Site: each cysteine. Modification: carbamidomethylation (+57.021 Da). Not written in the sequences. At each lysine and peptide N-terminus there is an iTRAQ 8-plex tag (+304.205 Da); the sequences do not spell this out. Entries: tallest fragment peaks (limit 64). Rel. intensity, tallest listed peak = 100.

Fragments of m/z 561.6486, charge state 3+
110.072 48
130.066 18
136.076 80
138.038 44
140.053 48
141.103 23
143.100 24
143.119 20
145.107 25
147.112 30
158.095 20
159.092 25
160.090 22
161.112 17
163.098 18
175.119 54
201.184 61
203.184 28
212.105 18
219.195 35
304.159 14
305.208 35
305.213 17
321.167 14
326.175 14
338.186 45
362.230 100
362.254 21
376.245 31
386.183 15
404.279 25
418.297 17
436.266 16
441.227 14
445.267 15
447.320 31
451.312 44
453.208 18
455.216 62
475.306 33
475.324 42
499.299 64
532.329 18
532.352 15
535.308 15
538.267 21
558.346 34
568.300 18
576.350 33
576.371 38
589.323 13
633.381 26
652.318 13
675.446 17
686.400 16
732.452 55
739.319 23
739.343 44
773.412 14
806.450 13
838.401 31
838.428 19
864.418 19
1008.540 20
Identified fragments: 175.119 y1; 338.186 y2; 538.267 y4; 652.318 y5; 739.343 y6; 838.401 y7; 362.230 b1; 475.324 b2; 576.371 b3; 675.446 b4; 732.452 b5; 158.095 y1-17; 558.346 b3-18; 447.320 a2; 136.076 Imm-Y; 305.213 whole tag
Candidate: GITVGIVSNAEYR (confidence 99%)
Mods: only the fixed ones; Precursor error: -3.9 ppm; Share of listed intensity explained: 35%; Backbone bonds with an ion: 11 of 12; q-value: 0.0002; Measured neutral mass: 1681.924 Da; Order taken from the database: A10-E11

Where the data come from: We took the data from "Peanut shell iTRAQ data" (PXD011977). Derived from Arachis hypogaea. Sample conditions: run type: fraction series; material: shell; extract: high-pH reversed-phase peptide fraction; itraq channels: mixed treatment conditions. The digest was prepared with trypsin. Mass spectrometer used: TripleTOF 5600.